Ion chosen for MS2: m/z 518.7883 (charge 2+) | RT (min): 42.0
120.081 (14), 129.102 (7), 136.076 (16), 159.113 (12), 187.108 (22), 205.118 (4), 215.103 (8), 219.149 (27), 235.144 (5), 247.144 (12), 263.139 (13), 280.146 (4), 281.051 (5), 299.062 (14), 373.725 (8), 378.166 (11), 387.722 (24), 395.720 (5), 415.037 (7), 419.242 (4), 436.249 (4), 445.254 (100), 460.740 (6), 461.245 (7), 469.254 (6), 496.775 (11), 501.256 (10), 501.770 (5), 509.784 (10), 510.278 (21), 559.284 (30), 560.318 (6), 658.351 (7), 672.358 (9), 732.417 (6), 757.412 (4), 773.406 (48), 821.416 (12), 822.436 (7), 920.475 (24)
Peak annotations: 773.406 y6-NH3, 219.149 a2, 387.722 b6++, 920.475 y7-NH3, 510.278 parent-NH3++, 120.081 immonium F, 263.139 y2, 247.144 b2, 509.784 parent-H2O++, 672.358 y5-NH3, 469.254 y7++, 460.740 y7-NH3++, 395.720 y6++, 436.249 b7++, 419.242 y3, 757.412 b6-NH3
Top candidate: VFTNRRPF
Match confidence: very high, 99%
Calculated mass: 1035.5614 Da | Intensity explained: 41% | Bond coverage: 5 of 7 | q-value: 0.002 | Observed mass: 1035.562 Da

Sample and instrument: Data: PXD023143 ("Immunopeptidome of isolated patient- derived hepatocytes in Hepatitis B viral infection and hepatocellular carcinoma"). Origin (species): Homo sapiens. The spectra come from peptides that were not subjected to protease digestion. Recorded with HCD fragmentation (instrument: Orbitrap Fusion Lumos).